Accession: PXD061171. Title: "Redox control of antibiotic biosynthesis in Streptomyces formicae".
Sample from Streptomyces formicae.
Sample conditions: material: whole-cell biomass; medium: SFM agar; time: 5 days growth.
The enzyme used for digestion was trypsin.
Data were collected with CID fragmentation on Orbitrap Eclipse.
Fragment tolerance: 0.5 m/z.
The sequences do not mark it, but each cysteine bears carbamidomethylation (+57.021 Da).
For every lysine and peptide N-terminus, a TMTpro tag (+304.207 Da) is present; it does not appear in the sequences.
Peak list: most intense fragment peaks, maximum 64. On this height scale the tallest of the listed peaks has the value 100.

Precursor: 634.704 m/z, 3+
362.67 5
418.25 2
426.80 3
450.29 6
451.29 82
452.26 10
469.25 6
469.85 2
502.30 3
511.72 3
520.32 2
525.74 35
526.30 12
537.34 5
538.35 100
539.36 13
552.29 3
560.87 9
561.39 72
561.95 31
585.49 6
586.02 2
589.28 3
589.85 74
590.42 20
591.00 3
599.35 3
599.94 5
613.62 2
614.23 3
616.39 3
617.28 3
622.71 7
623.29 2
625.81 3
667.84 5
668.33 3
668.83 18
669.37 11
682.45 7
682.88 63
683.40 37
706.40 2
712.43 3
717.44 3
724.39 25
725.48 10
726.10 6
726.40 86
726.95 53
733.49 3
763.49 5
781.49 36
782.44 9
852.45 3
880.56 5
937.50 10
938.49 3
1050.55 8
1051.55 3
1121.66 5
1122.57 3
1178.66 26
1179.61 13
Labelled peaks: y3++ (362.67) | b1 (418.25) | y5++ (426.80) | y1 (451.29) | y1 13C (452.26) | b6++ (469.25) | y7++ (511.72) | y2-H2O (520.32) | b7++ (525.74) | y2 (538.35) | y2 13C (539.36) | b8-H2O++ (552.29) | b8++ (561.39) | y8++ (585.49) | b9++ (589.85) | b10++ (682.88) | y3-H2O (706.40) | y3 (724.39) | y3 13C (725.48) | b11++ (726.40) | b4 (733.49) | y4-H2O (763.49) | y4 (781.49) | y4 13C (782.44) | y5 (852.45) | b5 (880.56) | b6 (937.50) | b6 13C (938.49) | b7 (1050.55) | b7 13C (1051.55) | b8 (1121.66) | b8 13C (1122.57) | b9 (1178.66) | b9 13C (1179.61)
Peptide: LSDLFGLAGWSK (firm)
Mods: only the fixed ones
Monoisotopic mass: 1901.0908 Da
Matched intensity: 73%
Observed mass: 1901.090 Da